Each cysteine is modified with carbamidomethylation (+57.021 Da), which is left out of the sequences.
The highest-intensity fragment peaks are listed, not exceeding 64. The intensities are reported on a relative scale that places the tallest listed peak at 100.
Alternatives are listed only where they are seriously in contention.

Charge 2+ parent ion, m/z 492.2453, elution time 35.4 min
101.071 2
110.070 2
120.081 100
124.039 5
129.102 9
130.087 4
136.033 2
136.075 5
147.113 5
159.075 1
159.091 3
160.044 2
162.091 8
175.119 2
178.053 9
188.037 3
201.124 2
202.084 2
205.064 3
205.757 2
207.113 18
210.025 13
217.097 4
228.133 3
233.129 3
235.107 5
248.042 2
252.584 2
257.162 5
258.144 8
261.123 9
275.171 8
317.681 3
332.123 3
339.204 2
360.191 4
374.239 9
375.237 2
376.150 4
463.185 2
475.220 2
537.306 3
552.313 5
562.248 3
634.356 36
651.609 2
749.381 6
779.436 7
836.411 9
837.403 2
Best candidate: FSDPYVQK, probability 0.99
Elemental formula: C46H66N10O14
Theoretical neutral mass: 982.4760 Da
Intensity explained: 76%
Bonds covered: 7 of 7
Interpreted peaks:
mz,ion
101.071,Q immonium
120.081,F immonium
129.102,y(1)-H2O
130.087,y(1)-NH3
136.075,Y immonium
147.113,y(1)
207.113,a(2)
217.097,b(2)-H2O
228.133,int(VQ)
233.129,int(PY-CO)
235.107,b(2)
257.162,y(2)-H2O
258.144,y(2)-NH3
261.123,int(PY)
275.171,y(2)
317.681,y(5)++
332.123,b(3)-H2O
360.191,int(PYV)
374.239,y(3)
376.150,int(DPY)
463.185,int(SDPY)
475.220,int(DPYV)
537.306,y(4)
634.356,y(5)
749.381,y(6)
836.411,y(7)

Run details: Peptides were generated by digestion with trypsin. Data were collected with HCD fragmentation on Q Exactive.